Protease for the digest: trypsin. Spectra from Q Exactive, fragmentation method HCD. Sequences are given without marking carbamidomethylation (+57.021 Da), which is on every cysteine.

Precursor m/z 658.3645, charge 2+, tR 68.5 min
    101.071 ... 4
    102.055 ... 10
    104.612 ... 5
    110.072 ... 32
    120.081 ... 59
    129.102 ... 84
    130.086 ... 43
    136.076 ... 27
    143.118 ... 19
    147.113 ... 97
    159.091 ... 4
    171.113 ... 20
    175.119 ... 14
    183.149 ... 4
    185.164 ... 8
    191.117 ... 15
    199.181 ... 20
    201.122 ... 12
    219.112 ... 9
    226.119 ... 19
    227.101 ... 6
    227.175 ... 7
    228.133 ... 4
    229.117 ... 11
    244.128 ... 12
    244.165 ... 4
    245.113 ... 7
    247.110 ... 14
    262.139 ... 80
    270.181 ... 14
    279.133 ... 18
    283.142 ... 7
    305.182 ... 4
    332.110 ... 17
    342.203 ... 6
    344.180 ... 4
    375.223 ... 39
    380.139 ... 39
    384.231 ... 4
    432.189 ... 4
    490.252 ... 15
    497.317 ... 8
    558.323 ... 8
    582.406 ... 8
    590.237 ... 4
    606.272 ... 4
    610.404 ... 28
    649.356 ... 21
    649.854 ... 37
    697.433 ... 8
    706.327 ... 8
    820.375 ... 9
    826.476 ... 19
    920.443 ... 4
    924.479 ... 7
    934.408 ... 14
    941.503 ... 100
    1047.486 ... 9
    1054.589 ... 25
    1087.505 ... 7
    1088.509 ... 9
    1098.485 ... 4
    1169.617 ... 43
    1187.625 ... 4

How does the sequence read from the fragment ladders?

The neutral mass of the precursor (m/z 658.3645, 2+) is 1314.714 Da.

The y series goes from the C-terminus, and its starting value is water plus a proton (19.018):
y1 147.113: +128.095 = K
y2 262.139: +115.026 = D
y3 375.223: +113.084 = L/I
y4 490.252: +115.029 = D
y6 706.327: +216.075 = a gap consistent with D + T, or E + S
MH+ minus the last y ion: 609.39 = an unassigned stretch

The b-ion series, read from the N-terminus, with a start of 1.007 (one proton):
b? 384.231: +383.224 = an unassigned stretch
b? 497.317: +113.086 = L/I
b? 610.404: +113.087 = L/I
b? 697.433: +87.029 = S
b? 826.476: +129.043 = E
b? 941.503: +115.027 = D
b? 1054.589: +113.086 = L/I
b? 1169.617: +115.028 = D
From the final b ion to the full peptide (MH+, water subtracted): 128.09 = K

What the steps support is {383.224}LLSEDLDK; they leave the rest open. L is written for L/I.

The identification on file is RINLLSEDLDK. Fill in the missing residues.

RIN accounts for the 383.224 gap (calc. 383.228).
Whole peptide: calculated 1314.714 Da, measured 1314.714.

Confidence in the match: 99%
Peak annotations: immonium E 102.06 | y1-H2O 129.10 | y1-NH3 130.09 | y1 147.11 | int LL-CO 199.18 | int LS 201.12 | int LL 227.18 | int IN 228.13 | int DL 229.12 | y2-H2O 244.13 | y2-NH3 245.11 | y2 262.14 | int SED 332.11 | y3 375.22 | b3 384.23 | y4 490.25 | b4 497.32 | a5 582.41 | b5 610.40 | p-H2O^2 649.36 | p-NH3^2 649.85 | b6 697.43 | y6 706.33 | b7 826.48 | b8-NH3 924.48 | b8 941.50 | b9 1054.59 | b10 1169.62